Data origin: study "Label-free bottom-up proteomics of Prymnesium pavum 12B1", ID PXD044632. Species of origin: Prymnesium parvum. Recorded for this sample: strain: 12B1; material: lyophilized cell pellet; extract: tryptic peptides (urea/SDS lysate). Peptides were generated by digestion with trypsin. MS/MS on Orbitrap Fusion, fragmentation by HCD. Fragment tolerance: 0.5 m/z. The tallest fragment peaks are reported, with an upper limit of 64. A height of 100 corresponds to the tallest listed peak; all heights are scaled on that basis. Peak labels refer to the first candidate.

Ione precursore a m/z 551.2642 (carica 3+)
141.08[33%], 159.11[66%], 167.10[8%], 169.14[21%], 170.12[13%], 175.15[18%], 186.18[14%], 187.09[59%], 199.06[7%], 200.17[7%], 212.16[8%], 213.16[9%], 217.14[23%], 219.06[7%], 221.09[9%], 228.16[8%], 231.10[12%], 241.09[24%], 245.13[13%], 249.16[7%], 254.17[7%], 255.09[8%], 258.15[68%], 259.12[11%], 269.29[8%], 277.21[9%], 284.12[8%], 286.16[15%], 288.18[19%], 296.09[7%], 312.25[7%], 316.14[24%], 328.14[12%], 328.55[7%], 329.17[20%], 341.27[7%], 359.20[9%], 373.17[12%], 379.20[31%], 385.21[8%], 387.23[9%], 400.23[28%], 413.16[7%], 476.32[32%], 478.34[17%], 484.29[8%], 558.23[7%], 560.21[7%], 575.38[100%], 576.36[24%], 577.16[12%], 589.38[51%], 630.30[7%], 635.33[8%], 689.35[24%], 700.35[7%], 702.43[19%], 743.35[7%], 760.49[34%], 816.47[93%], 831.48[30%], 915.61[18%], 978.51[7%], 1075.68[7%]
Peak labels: y5 at 575.38 | a2 at 159.11 | b2 at 187.09 | y7 at 760.49 | y3 at 379.20 | y8 at 831.48 | y6 at 689.35 | b3 at 316.14 | y5 iso1 at 576.36 | b2-18 at 169.14 | a3 or y5^2 at 288.18 | y1 at 175.15 | y4 at 478.34 | y5-17 at 558.23 | y9 at 978.51 | y10 at 1075.68 | b5-17 at 560.21
Shortlist:
* GEEFNPFAANPVGFR (confidence 99%)
Mods: none
Chemical formula: C76H106N20O22
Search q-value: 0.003
From protein: Uncharacterized protein (AB1Y20_019981, A0AB34JTT7)
Position in protein: 545-559
Protein's organism: Prymnesium parvum
Order not fixed by the main ion series: G1-E2, F4-N5, G13-F14